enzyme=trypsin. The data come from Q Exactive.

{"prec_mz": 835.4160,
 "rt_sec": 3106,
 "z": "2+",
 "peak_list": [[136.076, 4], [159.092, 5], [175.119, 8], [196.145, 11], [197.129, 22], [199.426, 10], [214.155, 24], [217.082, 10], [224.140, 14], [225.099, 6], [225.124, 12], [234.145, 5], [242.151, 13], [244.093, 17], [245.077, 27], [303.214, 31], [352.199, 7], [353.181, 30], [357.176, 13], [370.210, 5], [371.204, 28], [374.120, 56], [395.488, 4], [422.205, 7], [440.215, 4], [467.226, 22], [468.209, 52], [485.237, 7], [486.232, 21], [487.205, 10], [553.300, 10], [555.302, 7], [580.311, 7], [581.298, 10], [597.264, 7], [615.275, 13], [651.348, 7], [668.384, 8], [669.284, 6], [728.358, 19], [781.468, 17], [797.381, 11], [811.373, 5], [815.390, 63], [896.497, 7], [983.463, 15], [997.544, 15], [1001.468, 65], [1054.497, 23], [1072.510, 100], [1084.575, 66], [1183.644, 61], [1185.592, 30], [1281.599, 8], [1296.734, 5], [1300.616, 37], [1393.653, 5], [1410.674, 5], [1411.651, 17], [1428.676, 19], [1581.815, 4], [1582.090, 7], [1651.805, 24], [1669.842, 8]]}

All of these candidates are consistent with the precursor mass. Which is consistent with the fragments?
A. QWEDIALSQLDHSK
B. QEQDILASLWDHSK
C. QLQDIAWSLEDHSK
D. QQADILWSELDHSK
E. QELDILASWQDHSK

Selected: C, QLQDIAWSLEDHSK. The counts of b and y ions that match are 3 for A, 3 for B, 14 for C, 6 for D and 3 for E.

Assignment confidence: 99%
Fragment assignments: 159.092 imm W; 214.155 a2; 217.082 internal ED-CO; 224.140 b2-H2O; 225.099 internal HS; 225.124 b2-NH3; 234.145 y2; 242.151 b2; 244.093 internal QD; 245.077 internal ED; 352.199 b3-H2O; 353.181 b3-NH3; 357.176 internal LQD; 370.210 b3; 371.204 y3; 467.226 b4-H2O; 468.209 b4-NH3; 485.237 b4; 486.232 y4; 580.311 b5-H2O; 581.298 b5-NH3; 597.264 y5-H2O; 615.275 y5; 651.348 b6-H2O; 728.358 y6; 797.381 y7-H2O; 815.390 y7; 983.463 y8-H2O; 1001.468 y8; 1054.497 y9-H2O; 1072.510 y9; 1185.592 y10; 1300.616 y11; 1410.674 y12-H2O; 1411.651 y12-NH3; 1428.676 y12